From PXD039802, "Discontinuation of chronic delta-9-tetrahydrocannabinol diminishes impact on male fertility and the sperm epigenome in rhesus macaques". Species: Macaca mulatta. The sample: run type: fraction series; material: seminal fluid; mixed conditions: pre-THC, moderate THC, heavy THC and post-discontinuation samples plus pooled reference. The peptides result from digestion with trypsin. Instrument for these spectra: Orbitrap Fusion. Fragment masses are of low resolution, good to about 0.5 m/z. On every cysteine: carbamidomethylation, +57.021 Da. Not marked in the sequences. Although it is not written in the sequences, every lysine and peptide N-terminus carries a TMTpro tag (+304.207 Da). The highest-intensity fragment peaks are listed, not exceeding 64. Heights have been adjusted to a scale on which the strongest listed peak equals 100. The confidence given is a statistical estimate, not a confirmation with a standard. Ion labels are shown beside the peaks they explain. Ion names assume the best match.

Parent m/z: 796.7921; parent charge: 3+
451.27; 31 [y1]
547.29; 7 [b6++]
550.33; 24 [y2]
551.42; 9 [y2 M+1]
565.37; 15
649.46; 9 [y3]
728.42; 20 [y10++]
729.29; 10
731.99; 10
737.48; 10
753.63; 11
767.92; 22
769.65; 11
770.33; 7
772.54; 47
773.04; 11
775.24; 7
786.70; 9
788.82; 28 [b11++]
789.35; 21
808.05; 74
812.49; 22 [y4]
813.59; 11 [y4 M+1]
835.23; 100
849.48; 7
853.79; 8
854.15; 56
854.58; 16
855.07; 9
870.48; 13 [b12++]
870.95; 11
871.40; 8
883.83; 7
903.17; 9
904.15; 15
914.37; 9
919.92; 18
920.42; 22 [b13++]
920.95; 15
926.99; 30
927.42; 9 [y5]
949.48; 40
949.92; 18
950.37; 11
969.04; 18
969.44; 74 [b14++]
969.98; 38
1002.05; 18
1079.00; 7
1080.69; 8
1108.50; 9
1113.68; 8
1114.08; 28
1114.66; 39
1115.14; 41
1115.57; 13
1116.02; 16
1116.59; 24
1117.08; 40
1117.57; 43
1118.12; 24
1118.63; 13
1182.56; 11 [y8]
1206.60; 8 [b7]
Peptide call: YVRPICLPGTDYVVK
Reliability: secure, 99%
Molecular formula: C98[13C]14H180N22[15N]4O28S | Monoisotopic mass: 2387.3532 Da | Cleavages seen: 8 of 14 | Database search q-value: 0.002 | Taxon: Macaca mulatta | Measured neutral mass: 2387.354 Da | Residues whose order the peaks leave open: Y1-I5, P8-T10